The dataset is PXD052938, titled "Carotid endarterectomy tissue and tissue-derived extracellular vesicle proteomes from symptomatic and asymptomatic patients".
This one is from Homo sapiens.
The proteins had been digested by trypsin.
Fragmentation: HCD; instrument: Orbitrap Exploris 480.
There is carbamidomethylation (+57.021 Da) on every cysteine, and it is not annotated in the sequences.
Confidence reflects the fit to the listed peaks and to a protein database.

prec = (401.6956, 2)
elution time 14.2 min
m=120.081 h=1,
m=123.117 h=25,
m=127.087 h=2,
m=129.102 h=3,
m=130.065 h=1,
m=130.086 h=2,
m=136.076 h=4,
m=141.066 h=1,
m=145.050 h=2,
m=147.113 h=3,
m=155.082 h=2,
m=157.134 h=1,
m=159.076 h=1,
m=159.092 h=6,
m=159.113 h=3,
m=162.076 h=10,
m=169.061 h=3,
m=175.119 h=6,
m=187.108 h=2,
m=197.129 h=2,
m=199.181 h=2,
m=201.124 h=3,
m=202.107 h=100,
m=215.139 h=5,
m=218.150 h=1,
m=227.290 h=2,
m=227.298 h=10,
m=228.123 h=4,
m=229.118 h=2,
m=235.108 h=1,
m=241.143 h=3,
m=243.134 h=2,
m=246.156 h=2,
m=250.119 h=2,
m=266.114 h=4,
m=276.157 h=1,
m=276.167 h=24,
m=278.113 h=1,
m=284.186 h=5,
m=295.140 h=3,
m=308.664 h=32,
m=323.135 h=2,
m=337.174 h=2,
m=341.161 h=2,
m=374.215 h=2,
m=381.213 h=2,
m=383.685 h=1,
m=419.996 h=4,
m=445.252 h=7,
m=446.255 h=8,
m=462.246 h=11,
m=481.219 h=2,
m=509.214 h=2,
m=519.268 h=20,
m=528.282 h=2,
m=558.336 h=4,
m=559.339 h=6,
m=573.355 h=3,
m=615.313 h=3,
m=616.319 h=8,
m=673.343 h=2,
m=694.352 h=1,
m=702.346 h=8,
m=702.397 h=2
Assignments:
  159.076 a2
  159.092 W immonium
  169.061 b2-H2O
  175.119 y1
  266.114 b3-H2O
  276.167 y2
  308.664 y5(2+)
  323.135 b4-H2O
  337.174 y6(2+)
  341.161 internal PGW
  462.246 y3
  509.214 b5-H2O
  519.268 y4
  616.319 y5
  673.343 y6
Call: EGPGWTR
Posterior probability: 99%
Not ruled out: none
Chemical formula: C35H51N11O11
Calculated mass: 801.3770 Da
Mass error: -0.4 ppm
Bond coverage: 6 of 6
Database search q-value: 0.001
Source protein: MAM domain-containing protein 2 (MAMDC2, Q7Z304)
Protein positions: 356-362
Protein's organism: Homo sapiens